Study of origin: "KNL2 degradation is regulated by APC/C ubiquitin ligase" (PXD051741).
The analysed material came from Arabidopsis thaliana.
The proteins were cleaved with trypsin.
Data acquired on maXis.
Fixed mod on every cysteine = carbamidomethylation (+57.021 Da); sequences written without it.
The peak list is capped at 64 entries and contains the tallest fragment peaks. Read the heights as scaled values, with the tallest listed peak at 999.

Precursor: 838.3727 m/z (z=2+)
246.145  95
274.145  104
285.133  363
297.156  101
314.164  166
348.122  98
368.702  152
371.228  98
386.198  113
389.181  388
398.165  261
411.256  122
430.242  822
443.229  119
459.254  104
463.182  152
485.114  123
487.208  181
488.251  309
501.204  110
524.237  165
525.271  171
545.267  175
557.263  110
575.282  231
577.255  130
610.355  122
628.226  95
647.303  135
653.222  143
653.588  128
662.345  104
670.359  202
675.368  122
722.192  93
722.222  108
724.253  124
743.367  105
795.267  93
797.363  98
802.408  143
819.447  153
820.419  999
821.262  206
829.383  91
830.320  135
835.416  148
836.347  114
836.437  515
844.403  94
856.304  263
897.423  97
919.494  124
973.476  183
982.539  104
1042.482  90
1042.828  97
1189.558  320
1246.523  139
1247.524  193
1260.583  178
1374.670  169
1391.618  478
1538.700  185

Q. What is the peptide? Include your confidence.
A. HFMATDIEWDPTGR
ID confidence: good

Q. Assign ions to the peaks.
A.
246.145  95 none
274.145  104 none
285.133  363 b2
297.156  101 none
314.164  166 none
348.122  98 none
368.702  152 none
371.228  98 none
386.198  113 none
389.181  388 none
398.165  261 b3-H2O
411.256  122 none
430.242  822 y4
443.229  119 none
459.254  104 none
463.182  152 none
485.114  123 none
487.208  181 b4
488.251  309 none
501.204  110 none
524.237  165 none
525.271  171 none
545.267  175 y5
557.263  110 none
575.282  231 none
577.255  130 none
610.355  122 none
628.226  95 none
647.303  135 none
653.222  143 none
653.588  128 none
662.345  104 none
670.359  202 none
675.368  122 none
722.192  93 none
722.222  108 none
724.253  124 none
743.367  105 none
795.267  93 none
797.363  98 none
802.408  143 none
819.447  153 none
820.419  999 none
821.262  206 none
829.383  91 p-H2O^2
830.320  135 none
835.416  148 none
836.347  114 none
836.437  515 none
844.403  94 none
856.304  263 none
897.423  97 none
919.494  124 none
973.476  183 y8
982.539  104 none
1042.482  90 none
1042.828  97 none
1189.558  320 y10
1246.523  139 b10
1247.524  193 b10+i
1260.583  178 y11
1374.670  169 none
1391.618  478 y12
1538.700  185 y13